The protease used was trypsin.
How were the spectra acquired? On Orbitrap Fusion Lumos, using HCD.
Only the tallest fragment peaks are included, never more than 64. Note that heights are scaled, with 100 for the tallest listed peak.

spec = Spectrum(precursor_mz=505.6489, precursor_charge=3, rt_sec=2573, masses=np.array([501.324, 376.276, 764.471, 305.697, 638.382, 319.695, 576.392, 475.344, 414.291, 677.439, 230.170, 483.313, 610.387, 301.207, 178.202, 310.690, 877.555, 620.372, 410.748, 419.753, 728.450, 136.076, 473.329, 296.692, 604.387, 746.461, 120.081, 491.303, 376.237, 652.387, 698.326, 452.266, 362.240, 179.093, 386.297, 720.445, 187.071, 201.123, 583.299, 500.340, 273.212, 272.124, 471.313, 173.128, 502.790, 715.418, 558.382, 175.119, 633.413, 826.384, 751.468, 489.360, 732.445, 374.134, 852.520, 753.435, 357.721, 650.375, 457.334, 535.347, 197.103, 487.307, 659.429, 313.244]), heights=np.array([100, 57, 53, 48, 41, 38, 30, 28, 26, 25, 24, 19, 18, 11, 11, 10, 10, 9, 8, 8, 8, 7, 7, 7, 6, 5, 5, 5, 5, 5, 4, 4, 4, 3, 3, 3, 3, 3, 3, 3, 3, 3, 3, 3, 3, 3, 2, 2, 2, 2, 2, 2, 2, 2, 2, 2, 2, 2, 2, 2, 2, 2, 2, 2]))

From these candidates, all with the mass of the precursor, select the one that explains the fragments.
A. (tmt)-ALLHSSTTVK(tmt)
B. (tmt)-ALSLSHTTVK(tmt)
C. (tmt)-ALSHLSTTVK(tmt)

Candidate C.

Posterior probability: 99%
Ion assignments: 173.128: int LS-28 | 201.123: int LS | 230.170: intact tag | 273.212: a1 | 301.207: b1 | 310.690: b4-18(2+) | 319.695: b4(2+) | 376.237: b5(2+) | 376.276: y1 | 386.297: a2 | 410.748: b6-18(2+) | 414.291: b2 | 419.753: b6(2+) | 457.334: y2-18 | 473.329: a3 | 475.344: y2 | 483.313: b3-18 | 501.324: b3 | 558.382: y3-18 | 576.392: y3 | 610.387: a4 | 620.372: b4-18 | 638.382: b4 | 659.429: y4-18 | 677.439: y4 | 746.461: y5-18 | 751.468: b5 | 764.471: y5 | 877.555: y6